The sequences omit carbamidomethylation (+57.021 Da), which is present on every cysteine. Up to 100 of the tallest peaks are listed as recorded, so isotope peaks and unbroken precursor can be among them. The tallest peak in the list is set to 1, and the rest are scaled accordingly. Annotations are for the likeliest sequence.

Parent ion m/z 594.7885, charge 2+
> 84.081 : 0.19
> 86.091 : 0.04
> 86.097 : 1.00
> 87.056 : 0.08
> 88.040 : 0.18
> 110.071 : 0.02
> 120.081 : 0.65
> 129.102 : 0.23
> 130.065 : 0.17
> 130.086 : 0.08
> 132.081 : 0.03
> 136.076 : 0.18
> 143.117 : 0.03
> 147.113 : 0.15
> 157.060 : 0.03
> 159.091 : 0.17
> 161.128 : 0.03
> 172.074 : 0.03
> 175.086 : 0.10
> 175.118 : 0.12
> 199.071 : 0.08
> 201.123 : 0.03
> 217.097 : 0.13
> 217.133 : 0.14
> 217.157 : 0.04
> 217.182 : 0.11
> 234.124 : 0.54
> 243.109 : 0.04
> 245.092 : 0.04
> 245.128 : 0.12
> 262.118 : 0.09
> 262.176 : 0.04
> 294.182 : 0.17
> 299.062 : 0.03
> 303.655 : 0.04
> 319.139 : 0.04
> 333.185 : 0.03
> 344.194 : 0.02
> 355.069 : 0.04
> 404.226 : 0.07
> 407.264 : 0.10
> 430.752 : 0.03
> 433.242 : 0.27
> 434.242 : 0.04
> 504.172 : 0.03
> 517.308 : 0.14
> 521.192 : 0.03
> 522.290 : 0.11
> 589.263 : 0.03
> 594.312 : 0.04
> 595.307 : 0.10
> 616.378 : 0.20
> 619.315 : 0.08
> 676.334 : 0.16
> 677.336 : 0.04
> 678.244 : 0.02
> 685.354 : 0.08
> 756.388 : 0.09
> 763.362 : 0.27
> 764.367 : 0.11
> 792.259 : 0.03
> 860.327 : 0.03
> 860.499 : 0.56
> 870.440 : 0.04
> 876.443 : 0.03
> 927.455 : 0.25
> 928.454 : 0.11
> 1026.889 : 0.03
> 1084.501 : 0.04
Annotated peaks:
m/z 147.11: y1 +K
m/z 294.18: y2 +F
m/z 407.26: y3 +I
m/z 522.29: y4 +D
m/z 685.35: y5 +Y
m/z 756.39: y6 +A
m/z 870.44: y7 +N
m/z 927.46: y8 +G
m/z 262.12: b2 +NF
m/z 319.14: b3 +G
m/z 129.10: y1-H2O
m/z 130.09: y1-NH3
m/z 245.09: b2-NH3
m/z 87.06: a1
m/z 234.12: a2
m/z 243.11: int. GNA
m/z 84.08: immonium K-NH3
m/z 86.10: immonium L/I
m/z 88.04: immonium D
m/z 120.08: immonium F
m/z 136.08: immonium Y
m/z 928.45: y8 M+1
Peptide candidates:
1. NFGNAYDIFK	99%
PTMs: none | Elemental formula: C56H77N13O16 | Monoisotopic mass: 1187.5611 Da | Precursor mass error: +1.1 ppm | Matched intensity: 53% | Bonds covered: 8 of 9 | Observed mass: 1187.562 Da | Order taken from the database: N1-F2

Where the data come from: Sample species: Streptococcus mutans serotype C. The peptides result from digestion with trypsin. The instrument used was Q Exactive HF.